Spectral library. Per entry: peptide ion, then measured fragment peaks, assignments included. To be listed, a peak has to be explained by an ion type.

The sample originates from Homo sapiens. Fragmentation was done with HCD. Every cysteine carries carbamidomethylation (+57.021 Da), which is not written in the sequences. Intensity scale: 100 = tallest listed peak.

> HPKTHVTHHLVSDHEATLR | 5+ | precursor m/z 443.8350
102.055 4 immonium E
110.072 100 immonium H
158.092 2 y1-17
175.119 8 y1
211.119 1 int. TH-28
223.155 3 int. HL-28
226.155 2 int. PK
235.119 4 b2
239.114 5 int. TH
251.150 3 int. HL
271.177 1 y2-17
288.204 2 y2
338.181 1 int. THV
363.699 5 y6^2
389.251 5 y3
401.221 1 b7^2
426.558 2 y11^3
455.722 1 y8-18^2
460.288 14 y4
460.745 2 b8-18^2
464.260 1 b4
464.728 4 y8^2
469.751 4 b8^2
497.261 2 b13^3
505.257 1 y9-18^2
514.263 3 y9^2
529.275 1 b9-18^2
538.281 2 b9^2
570.804 2 y10^2
571.320 2 y5-18
589.331 10 y5
639.333 2 y11^2
726.388 3 y6
783.425 2 b7-18
801.436 2 b7
841.417 1 y7
928.448 4 y8
938.496 1 b8
1027.517 2 y9
Confidence: 99%